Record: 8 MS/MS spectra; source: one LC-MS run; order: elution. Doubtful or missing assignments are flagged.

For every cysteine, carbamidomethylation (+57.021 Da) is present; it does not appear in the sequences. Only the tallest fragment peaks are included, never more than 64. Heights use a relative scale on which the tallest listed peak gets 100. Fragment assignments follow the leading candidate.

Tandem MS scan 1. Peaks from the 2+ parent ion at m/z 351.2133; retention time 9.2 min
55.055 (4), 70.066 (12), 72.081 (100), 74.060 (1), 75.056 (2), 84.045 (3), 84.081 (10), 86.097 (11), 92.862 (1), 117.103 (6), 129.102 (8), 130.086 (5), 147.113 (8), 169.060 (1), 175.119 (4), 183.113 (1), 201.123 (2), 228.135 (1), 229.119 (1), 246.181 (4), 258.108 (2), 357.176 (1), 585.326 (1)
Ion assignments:
m/z 70.066: immonium P
m/z 72.081: immonium V
m/z 74.060: immonium T
m/z 84.081: immonium K-NH3
m/z 129.102: y1-H2O
m/z 130.086: y1-NH3
m/z 147.113: y1
m/z 246.181: y2
m/z 357.176: b4
Match: SATPVVK
Confidence in the match: 45%

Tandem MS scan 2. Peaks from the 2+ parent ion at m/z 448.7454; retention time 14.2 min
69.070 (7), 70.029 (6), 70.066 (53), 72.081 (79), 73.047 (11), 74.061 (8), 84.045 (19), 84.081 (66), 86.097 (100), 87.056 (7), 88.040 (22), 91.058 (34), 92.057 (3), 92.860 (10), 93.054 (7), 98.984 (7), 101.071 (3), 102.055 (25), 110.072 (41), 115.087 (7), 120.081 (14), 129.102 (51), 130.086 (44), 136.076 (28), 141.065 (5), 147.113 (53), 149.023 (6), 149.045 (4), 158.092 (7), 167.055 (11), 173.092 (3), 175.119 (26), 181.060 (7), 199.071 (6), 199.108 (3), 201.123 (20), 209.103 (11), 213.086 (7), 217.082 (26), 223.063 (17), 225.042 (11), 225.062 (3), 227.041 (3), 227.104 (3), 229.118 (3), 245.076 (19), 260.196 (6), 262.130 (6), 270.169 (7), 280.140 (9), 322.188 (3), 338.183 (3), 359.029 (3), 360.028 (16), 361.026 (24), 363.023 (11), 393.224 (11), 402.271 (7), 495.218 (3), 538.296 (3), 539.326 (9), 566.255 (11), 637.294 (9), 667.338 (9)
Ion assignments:
m/z 84.045: immonium E-H2O
m/z 84.081: immonium K-NH3
m/z 86.097: immonium L/I
m/z 88.040: a1
m/z 102.055: immonium E
m/z 110.072: immonium H
m/z 129.102: y1-H2O
m/z 130.086: y1-NH3
m/z 147.113: y1
m/z 217.082: a2
m/z 245.076: b2
m/z 260.196: y2
m/z 270.169: y5 2+
m/z 280.140: int. HAA
m/z 322.188: int. IHA
m/z 393.224: int. IHAA
m/z 402.271: y4
m/z 495.218: b4
m/z 539.326: y5
m/z 566.255: b5
m/z 637.294: b6
Match: DEIHAAIK
Confidence in the match: 80%

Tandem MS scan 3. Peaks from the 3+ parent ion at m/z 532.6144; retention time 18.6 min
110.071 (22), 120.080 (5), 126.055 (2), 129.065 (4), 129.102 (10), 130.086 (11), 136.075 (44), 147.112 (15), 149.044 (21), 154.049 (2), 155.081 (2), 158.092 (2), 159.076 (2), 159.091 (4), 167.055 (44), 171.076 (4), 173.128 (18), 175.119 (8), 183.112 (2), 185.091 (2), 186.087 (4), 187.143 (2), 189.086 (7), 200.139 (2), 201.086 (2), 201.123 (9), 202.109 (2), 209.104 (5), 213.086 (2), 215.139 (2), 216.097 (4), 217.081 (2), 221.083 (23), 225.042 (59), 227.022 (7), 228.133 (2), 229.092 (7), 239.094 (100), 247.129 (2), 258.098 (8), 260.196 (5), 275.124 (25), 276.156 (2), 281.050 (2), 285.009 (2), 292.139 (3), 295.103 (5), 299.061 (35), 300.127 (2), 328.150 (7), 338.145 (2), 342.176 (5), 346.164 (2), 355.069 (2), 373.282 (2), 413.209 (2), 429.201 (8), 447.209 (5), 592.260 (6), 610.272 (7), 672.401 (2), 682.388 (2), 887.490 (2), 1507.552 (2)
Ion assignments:
m/z 110.071: immonium H
m/z 129.102: y1-H2O
m/z 130.086: y1-NH3
m/z 136.075: immonium Y
m/z 147.112: y1
m/z 187.143: y3 2+
m/z 247.129: a2
m/z 260.196: y2
m/z 275.124: b2
m/z 300.127: int. NAN
m/z 328.150: b3-H2O
m/z 342.176: int. NNL
m/z 346.164: b3
m/z 373.282: y3
m/z 429.201: b4-H2O
m/z 447.209: b4
m/z 592.260: b5-H2O
m/z 610.272: b5
m/z 672.401: y6
m/z 887.490: y8
Match: HHATYVTNANNLIK
Confidence in the match: 99%
Elemental formula: C70H110N22O21
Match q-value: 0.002
Protein: Superoxide dismutase (sodF, A0A9W6GV72)
Residues the ladder does not order: T7-N8, A9-N11

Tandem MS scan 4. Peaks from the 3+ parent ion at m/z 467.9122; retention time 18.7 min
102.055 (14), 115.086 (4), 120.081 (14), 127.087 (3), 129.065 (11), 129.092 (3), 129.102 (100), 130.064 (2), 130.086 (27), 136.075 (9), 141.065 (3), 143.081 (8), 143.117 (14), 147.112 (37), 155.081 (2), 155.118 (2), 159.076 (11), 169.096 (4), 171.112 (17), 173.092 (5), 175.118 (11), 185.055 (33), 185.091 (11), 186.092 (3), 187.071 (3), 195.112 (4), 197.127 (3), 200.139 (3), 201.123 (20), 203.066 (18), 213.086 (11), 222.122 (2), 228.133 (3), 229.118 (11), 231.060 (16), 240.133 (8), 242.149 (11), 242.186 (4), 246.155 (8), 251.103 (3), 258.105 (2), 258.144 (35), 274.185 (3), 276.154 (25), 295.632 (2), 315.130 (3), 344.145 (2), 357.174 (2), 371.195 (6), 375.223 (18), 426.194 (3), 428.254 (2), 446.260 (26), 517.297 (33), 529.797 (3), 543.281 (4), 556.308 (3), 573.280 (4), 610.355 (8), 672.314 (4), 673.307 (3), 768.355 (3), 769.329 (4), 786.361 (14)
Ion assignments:
m/z 102.055: immonium E
m/z 129.102: y1-H2O
m/z 130.086: y1-NH3
m/z 147.112: y1
m/z 203.066: a2
m/z 231.060: b2
m/z 242.149: int. VAA
m/z 258.144: y2-H2O
m/z 276.154: y2
m/z 315.130: int. AEN
m/z 344.145: b3
m/z 371.195: int. AAVE
m/z 375.223: y3
m/z 428.254: y4-H2O
m/z 446.260: y4
m/z 517.297: y5
m/z 529.797: y10 2+
m/z 543.281: b5
m/z 672.314: b6
m/z 768.355: b7-H2O
m/z 769.329: b7-NH3
m/z 786.361: b7
Match: DDLKAENVAAVEK
Confidence in the match: 99%
Elemental formula: C59H100N16O23
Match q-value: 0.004
Protein: Formate--tetrahydrofolate ligase (fhs, A0ABX6EL56)
Residues the ladder does not order: K4-A5

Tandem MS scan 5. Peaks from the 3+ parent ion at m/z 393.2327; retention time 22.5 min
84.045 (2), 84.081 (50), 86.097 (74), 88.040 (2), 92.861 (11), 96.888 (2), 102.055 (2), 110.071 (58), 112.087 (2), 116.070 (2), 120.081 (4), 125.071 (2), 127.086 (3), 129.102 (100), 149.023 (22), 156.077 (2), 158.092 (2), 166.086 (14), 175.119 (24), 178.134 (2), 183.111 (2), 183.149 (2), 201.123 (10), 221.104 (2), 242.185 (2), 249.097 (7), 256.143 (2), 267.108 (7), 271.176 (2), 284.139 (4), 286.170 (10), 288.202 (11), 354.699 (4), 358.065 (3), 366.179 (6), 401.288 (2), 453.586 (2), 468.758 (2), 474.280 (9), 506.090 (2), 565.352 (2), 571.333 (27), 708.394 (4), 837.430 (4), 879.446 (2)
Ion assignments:
m/z 84.045: immonium E-H2O
m/z 84.081: immonium K-NH3
m/z 86.097: immonium L/I
m/z 102.055: immonium E
m/z 110.071: immonium H
m/z 112.087: immonium R-NH3
m/z 158.092: y1-NH3
m/z 175.119: y1
m/z 242.185: b2
m/z 249.097: int. EH-H2O
m/z 256.143: int. PW-CO
m/z 267.108: int. EH
m/z 271.176: y2-NH3
m/z 284.139: int. PW
m/z 286.170: y4 2+
m/z 288.202: y2
m/z 354.699: y5 2+
m/z 468.758: y7 2+
m/z 474.280: y3
m/z 571.333: y4
m/z 708.394: y5
m/z 837.430: y6
Match: IKVEHPWIR
Confidence in the match: 60%
Lower-ranked matches: LKVEHPWLR, 40%
The sequence fits with Ile and with Leu.

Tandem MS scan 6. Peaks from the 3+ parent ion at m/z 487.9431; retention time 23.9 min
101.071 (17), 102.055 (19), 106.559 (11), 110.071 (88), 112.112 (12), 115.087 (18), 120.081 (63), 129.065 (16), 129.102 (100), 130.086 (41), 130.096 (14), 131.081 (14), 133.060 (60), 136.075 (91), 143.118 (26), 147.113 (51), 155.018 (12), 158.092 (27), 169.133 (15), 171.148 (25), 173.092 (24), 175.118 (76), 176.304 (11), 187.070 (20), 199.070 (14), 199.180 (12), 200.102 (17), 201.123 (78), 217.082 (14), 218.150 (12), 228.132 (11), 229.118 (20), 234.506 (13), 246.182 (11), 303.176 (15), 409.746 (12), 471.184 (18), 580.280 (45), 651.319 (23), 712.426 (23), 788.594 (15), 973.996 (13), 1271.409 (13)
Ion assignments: no assignments
Match: unknown

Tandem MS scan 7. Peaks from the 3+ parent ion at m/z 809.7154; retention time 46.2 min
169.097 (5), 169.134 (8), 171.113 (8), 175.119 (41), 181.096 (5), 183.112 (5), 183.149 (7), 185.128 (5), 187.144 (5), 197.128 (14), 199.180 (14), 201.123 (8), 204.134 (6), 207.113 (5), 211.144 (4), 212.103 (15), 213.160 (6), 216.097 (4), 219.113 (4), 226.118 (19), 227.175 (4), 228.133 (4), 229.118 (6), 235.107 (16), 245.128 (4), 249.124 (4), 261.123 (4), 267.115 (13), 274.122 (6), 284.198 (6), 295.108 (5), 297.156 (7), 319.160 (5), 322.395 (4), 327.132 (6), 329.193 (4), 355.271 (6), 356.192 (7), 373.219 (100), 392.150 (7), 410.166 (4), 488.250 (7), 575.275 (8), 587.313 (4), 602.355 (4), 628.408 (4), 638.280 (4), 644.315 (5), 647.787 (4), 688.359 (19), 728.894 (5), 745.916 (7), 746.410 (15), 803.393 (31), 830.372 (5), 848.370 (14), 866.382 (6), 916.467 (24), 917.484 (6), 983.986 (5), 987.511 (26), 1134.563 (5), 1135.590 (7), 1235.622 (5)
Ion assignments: no assignments
Match: no reliable match

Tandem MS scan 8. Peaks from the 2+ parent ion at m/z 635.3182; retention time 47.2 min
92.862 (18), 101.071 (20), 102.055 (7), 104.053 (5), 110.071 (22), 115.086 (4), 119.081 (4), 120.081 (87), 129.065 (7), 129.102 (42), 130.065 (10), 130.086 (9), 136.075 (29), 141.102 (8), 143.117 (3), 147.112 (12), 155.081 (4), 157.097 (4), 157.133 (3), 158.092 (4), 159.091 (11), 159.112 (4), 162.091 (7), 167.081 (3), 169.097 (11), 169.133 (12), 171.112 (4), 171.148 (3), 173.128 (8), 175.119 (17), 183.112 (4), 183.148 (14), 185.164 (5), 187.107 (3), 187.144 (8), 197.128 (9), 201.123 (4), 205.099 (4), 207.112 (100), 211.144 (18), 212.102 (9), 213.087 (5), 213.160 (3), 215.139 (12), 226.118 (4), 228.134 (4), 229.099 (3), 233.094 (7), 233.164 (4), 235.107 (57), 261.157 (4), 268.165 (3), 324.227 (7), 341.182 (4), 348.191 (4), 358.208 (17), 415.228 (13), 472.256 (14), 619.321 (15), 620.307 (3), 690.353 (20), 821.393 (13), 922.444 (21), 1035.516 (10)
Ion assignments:
m/z 104.053: immonium M
m/z 120.081: immonium F
m/z 129.102: y1-H2O
m/z 130.086: y1-NH3
m/z 147.112: y1
m/z 155.081: int. GP
m/z 187.144: int. LT-CO
m/z 197.128: int. LT-H2O
m/z 205.099: int. TM-CO
m/z 207.112: a2
m/z 212.102: int. PN
m/z 215.139: int. LT
m/z 233.094: int. TM
m/z 235.107: b2
m/z 261.157: y2
m/z 341.182: y3-NH3
m/z 348.191: b3
m/z 358.208: y3
m/z 415.228: y4
m/z 472.256: y5
m/z 619.321: y6
m/z 690.353: y7
m/z 821.393: y8
m/z 922.444: y9
m/z 1035.516: y10
Match: SFLTMAFGGPNK
Confidence in the match: 99%
Elemental formula: C58H88N14O16S
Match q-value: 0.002
Residues the ladder does not order: S1-F2

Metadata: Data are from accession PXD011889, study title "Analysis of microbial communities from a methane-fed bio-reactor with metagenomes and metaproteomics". Microbial communities from a methane-fed bioreactor using selenate as the electron acceptor were studied to link community members to methane oxidation and selenate reduction. Metagenomes from biological replicates served as the protein database for metaproteomic detection of expressed proteins. Sample details: organism: bioreactor microbial community (Methylocystis, Pseudoxanthomonas, Meiothermus); treatment: methane with selenate as electron acceptor. Proteins were digested with trypsin. Fragmentation by HCD; spectra measured on Q Exactive Plus.